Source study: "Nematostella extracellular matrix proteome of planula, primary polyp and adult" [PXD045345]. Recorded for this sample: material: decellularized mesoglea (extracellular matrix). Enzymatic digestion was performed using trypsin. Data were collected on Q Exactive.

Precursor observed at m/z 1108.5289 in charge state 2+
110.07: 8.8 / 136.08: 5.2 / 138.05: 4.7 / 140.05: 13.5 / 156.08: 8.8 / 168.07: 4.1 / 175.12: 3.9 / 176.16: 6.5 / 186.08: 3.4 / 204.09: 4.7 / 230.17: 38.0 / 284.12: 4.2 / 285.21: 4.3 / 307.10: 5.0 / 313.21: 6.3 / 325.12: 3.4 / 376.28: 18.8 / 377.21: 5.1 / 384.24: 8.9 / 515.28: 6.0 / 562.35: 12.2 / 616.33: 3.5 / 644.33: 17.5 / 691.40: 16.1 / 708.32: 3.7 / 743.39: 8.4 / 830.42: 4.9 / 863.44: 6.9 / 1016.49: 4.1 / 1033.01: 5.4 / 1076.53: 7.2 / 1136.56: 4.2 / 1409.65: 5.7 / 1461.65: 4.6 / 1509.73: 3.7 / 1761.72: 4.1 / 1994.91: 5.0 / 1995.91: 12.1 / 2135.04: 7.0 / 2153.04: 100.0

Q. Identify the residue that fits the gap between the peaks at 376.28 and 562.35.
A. A residue mass of 186.08, that of tryptophan (W), matches the observed gap of 186.07.

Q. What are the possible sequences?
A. [+229.1629]-M[+15.9949]AMEVSGEC[+57.0215]LGDEWK[+229.1629]
Match confidence: 98%
Other contenders: none in contention

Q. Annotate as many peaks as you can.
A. {"230.17": "cleaved tag", "376.28": "y1", "377.21": "b1", "384.24": "b2-CH4SO", "515.28": "b3-CH4SO", "562.35": "y2", "644.33": "b4-CH4SO", "691.40": "y3", "708.32": "b4", "743.39": "b5-CH4SO", "830.42": "b6-CH4SO", "863.44": "y5", "1016.49": "b8-CH4SO", "1076.53": "precursor-CH4SO 2+", "1136.56": "y7", "1409.65": "y10", "1461.65": "b12-CH4SO"}

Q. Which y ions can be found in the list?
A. y1, y2, y3, y5, y7 and y10.